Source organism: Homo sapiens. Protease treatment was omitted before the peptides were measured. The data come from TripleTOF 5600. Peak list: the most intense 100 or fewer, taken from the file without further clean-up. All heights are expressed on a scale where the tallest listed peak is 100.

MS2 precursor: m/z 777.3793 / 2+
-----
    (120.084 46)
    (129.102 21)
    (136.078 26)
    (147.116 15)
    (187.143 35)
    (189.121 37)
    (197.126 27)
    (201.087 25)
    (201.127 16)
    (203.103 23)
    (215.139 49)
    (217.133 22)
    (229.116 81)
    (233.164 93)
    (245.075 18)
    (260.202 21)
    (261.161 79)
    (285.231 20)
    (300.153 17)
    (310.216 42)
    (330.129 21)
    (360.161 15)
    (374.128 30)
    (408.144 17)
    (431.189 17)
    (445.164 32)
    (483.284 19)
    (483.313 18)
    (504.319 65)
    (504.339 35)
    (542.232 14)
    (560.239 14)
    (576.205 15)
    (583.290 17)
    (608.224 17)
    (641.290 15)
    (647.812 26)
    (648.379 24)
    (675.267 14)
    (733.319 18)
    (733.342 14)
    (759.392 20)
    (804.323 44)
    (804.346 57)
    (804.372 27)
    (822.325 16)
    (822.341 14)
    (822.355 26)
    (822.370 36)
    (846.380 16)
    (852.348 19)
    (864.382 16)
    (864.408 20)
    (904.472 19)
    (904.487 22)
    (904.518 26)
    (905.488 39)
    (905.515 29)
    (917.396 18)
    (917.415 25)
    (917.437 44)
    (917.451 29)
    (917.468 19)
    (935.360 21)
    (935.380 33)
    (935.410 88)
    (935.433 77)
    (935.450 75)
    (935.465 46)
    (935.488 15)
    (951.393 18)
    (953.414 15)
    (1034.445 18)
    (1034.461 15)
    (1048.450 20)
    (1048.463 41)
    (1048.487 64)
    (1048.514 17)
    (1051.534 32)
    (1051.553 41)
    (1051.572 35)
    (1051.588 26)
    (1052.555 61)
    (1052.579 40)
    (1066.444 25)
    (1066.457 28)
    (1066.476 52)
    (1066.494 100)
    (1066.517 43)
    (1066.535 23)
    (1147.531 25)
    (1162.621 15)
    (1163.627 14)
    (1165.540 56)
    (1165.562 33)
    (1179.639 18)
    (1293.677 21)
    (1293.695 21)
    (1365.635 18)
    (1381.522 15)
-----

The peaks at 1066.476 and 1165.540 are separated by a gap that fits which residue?
A residue mass of 99.068, that of valine (V), matches the observed gap of 99.064.

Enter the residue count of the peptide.
14 residues in total.

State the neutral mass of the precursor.
It is 1552.744 Da, since (m/z − 1.00728) × 2 gives that value.

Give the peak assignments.
189.121 is y2 | 215.139 is b2 | 864.408 is b7 | 935.433 is b8 | 1066.476 is b9 | 1165.540 is b10 | 1365.635 is b12 | 197.126 is b2-H2O | 310.216 is b3-H2O | 846.380 is b7-H2O | 917.415 is b8-H2O | 1048.463 is b9-H2O | 1147.531 is b10-H2O | 187.143 is a2 | 136.078 is immonium Y

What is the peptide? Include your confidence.
ITIYDEEAMVEAVA, probability 99%

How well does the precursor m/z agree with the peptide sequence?
Computed m/z 777.3738, giving +7.1 ppm error.